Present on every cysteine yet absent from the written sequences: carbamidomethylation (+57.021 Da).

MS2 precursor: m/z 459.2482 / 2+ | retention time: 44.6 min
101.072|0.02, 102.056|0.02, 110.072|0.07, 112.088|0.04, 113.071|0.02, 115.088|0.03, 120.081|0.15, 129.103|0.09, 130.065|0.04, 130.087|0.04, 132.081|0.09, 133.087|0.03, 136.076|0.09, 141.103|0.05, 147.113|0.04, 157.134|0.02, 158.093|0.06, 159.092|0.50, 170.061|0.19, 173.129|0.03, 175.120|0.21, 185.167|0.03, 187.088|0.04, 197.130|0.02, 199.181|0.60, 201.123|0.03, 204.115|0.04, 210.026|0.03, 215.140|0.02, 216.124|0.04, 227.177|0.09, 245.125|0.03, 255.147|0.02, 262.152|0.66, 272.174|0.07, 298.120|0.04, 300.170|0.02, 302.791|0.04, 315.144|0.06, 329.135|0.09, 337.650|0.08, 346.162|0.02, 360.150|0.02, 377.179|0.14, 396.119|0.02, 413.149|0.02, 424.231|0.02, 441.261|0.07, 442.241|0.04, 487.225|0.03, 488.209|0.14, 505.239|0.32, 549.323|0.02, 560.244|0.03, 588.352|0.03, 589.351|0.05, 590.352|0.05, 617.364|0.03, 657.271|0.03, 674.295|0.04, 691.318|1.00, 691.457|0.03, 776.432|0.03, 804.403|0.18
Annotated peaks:
mz,ion
175.120,y1
262.152,y2
377.179,y3
505.239,y4
691.318,y5
346.162,y5++
804.403,y6
227.177,b2
158.093,y1-NH3
245.125,y2-NH3
360.150,y3-NH3
487.225,y4-H2O
488.209,y4-NH3
674.295,y5-NH3
337.650,y5-NH3++
199.181,a2
300.170,LW internal
315.144,WQ internal
101.072,imm. Q
112.088,imm. R-NH3
159.092,imm. W
Matches:
#1 LLWQDSR (0.99)
Modified residues: none
Formula: C41H64N12O12
Mass error: +5.6 ppm
Backbone bonds with an ion: 6 of 6
Residues whose order the peaks leave open: none

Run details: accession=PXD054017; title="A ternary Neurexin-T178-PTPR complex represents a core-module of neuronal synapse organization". The study covers Mus musculus and Rattus norvegicus. Digestion: trypsin. The data were collected using HCD fragmentation.